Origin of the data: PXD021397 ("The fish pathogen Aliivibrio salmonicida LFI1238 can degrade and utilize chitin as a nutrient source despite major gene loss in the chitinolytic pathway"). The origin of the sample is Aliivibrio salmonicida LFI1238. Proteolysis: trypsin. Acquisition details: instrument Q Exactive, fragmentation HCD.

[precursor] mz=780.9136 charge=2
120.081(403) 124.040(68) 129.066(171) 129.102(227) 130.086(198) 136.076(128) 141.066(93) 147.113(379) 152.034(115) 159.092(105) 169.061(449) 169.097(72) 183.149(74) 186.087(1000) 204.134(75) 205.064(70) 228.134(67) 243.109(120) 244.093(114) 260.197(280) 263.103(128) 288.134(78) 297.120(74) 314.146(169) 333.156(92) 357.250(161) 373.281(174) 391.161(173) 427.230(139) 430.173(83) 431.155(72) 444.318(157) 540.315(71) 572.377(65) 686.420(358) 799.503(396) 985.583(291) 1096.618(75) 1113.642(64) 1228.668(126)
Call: GQFDQWLNQALLK (0.99)
Modifications: none
Calculated monoisotopic mass: 1559.8096 Da
Error: +1.9 ppm
Share of listed intensity explained: 83%
Backbone bonds with an ion: 11 of 12
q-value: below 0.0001
From protein: Thioredoxin (trxC, B6ENN6)
Position in protein: 132-144
Neutral mass: 1559.813 Da
Order not fixed by the main ion series: G1-Q2
Peak annotations:
120.081(403)[immonium F] 124.040(68)[unassigned] 129.066(171)[unassigned] 129.102(227)[y1-H2O] 130.086(198)[y1-NH3] 136.076(128)[unassigned] 141.066(93)[unassigned] 147.113(379)[y1] 152.034(115)[unassigned] 159.092(105)[immonium W] 169.061(449)[b2-NH3] 169.097(72)[unassigned] 183.149(74)[unassigned] 186.087(1000)[b2] 204.134(75)[unassigned] 205.064(70)[unassigned] 228.134(67)[internal LN] 243.109(120)[internal NQ] 244.093(114)[internal DQ] 260.197(280)[y2] 263.103(128)[internal FD] 288.134(78)[unassigned] 297.120(74)[unassigned] 314.146(169)[internal NQA] 333.156(92)[b3] 357.250(161)[unassigned] 373.281(174)[y3] 391.161(173)[internal QFD] 427.230(139)[internal LNQA] 430.173(83)[b4-H2O] 431.155(72)[b4-NH3] 444.318(157)[y4] 540.315(71)[unassigned] 572.377(65)[y5] 686.420(358)[y6] 799.503(396)[y7] 985.583(291)[y8] 1096.618(75)[y9-NH3] 1113.642(64)[y9] 1228.668(126)[y10]